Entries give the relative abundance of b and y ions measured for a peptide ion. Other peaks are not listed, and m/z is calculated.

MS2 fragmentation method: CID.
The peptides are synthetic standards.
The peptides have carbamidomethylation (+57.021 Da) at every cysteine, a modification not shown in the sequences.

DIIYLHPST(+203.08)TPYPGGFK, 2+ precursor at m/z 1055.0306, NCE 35
342.202: 120 <b3> | 351.203: 20 <y3> | 408.224: 10 <y4> | 433.724: 10 <y8++>
470.250: 20 <b8++> | 505.277: 650 <y5> | 618.350: 150 <b5> | 622.314: 20 <b9++>
629.304: 20 <y10++> | 668.340: 60 <y6> | 746.359: 50 <y12++> | 755.409: 770 <b6>
765.393: 200 <y7> | 802.901: 10 <y13++> | 851.422: 130 <b13++> | 852.461: 80 <b7>
866.441: 90 <y8> | 884.433: 110 <y14++> | 908.444: 20 <b15++> | 939.493: 140 <b8>
940.975: 130 <y15++> | 981.978: 70 <b16++> | 997.517: 190 <y16++> | 1257.600: 120 <y10>
1344.668: 20 <b10> | 1354.652: 1000 <y11> | 1491.711: 360 <y12> | 1604.796: 100 <y13>
1701.837: 20 <b13> | 1758.859: 10 <b14> | 1767.859: 30 <y14> | 1994.027: 20 <y16>

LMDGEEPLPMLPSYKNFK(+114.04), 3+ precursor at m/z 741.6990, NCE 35
245.132: 40 <b2> | 261.156: 10 <y1> | 360.159: 30 <b3> | 408.224: 10 <y2>
417.180: 10 <b4> | 499.259: 210 <y7++> | 546.223: 40 <b5> | 555.801: 50 <y8++>
621.321: 20 <y9++> | 650.362: 50 <y4> | 669.847: 290 <y10++> | 675.265: 80 <b6>
726.389: 40 <y11++> | 772.318: 20 <b7> | 774.916: 330 <y12++> | 813.425: 30 <y5>
839.437: 160 <y13++> | 885.402: 110 <b8> | 900.457: 30 <y6> | 903.958: 60 <y14++>
908.436: 10 <b16++> | 932.469: 170 <y15++> | 981.971: 40 <b17++> | 982.455: 50 <b9>
989.983: 1000 <y16++> | 997.510: 320 <y7> | 1055.503: 40 <y17++> | 1110.594: 20 <y8>
1113.495: 100 <b10> | 1226.580: 50 <b11> | 1338.688: 40 <y10>

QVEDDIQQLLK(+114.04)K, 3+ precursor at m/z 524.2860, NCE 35
195.129: 10 <y2++> | 228.134: 30 <b2> | 251.671: 50 <y3++> | 308.213: 50 <y4++>
357.177: 50 <b3> | 372.242: 160 <y5++> | 389.251: 300 <y2> | 436.272: 250 <y6++>
472.204: 50 <b4> | 492.814: 550 <y7++> | 502.335: 1000 <y3> | 550.327: 220 <y8++>
587.231: 240 <b5> | 607.841: 570 <y9++> | 615.419: 530 <y4> | 672.362: 420 <y10++>
700.315: 240 <b6> | 712.873: 70 <b11++> | 721.896: 90 <y11++> | 743.477: 480 <y5>
828.373: 70 <b7> | 871.536: 40 <y6> | 956.432: 100 <b8> | 1069.516: 30 <b9>
1182.600: 10 <b10>

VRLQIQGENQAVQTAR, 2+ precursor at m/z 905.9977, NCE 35
347.204: 29 <y3> | 369.261: 29 <b3> | 475.262: 147 <y4> | 497.319: 88 <b4>
519.788: 29 <b9++> | 537.270: 59 <y10++> | 574.331: 88 <y5> | 583.817: 118 <b10++>
601.300: 29 <y11++> | 610.404: 147 <b5> | 619.336: 88 <b11++> | 645.368: 147 <y6>
657.842: 59 <y12++> | 668.870: 59 <b12++> | 721.871: 147 <y13++> | 732.900: 59 <b13++>
738.462: 265 <b6> | 773.426: 177 <y7> | 778.413: 147 <y14++> | 783.423: 118 <b14++>
795.484: 147 <b7> | 818.942: 59 <b15++> | 856.464: 59 <y15++> | 887.469: 1000 <y8>
924.526: 412 <b8> | 1016.512: 59 <y9> | 1038.569: 177 <b9> | 1073.533: 529 <y10>
1166.628: 177 <b10> | 1201.592: 294 <y11> | 1237.665: 235 <b11> | 1314.676: 206 <y12>
1336.733: 323 <b12> | 1442.735: 88 <y13> | 1464.792: 147 <b13> | 1555.819: 147 <y14>
1565.839: 29 <b14> | 1636.877: 265 <b15>